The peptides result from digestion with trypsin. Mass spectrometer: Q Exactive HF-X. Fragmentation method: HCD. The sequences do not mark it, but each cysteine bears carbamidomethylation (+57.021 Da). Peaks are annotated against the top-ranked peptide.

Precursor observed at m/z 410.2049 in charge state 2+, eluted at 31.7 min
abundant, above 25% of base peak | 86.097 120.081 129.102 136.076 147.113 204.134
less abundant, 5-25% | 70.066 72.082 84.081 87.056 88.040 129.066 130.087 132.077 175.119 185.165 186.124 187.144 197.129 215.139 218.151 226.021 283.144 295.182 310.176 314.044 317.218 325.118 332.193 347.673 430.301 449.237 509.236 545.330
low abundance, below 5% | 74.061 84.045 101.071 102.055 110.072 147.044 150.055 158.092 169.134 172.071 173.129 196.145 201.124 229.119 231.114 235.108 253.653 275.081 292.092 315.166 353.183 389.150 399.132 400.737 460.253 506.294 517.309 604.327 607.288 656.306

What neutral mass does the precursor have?
Applying (m/z − 1.00728) × 2 yields 818.395 Da.

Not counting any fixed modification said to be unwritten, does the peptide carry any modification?
No, nothing to report.

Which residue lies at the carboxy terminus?
Residue: lysine (K).

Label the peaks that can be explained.
mz,ion
147.113,y1
204.134,y2
317.218,y3
430.301,y4
545.330,y5
353.183,y6²⁺
275.081,b2
129.102,y1-H2O
130.087,y1-NH3
186.124,y2-H2O
87.056,a1
389.150,CDL internal
84.081,imm K-NH3
86.097,imm L/I
88.040,imm D

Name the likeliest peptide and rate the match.
NCDLLGK
Match confidence: 0.99

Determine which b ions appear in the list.
b2.

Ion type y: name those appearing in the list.
y1, y2, y3, y4, y5 and y6.

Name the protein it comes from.
50S ribosomal protein L28 (PRPL, D7G312), residues 52 to 58.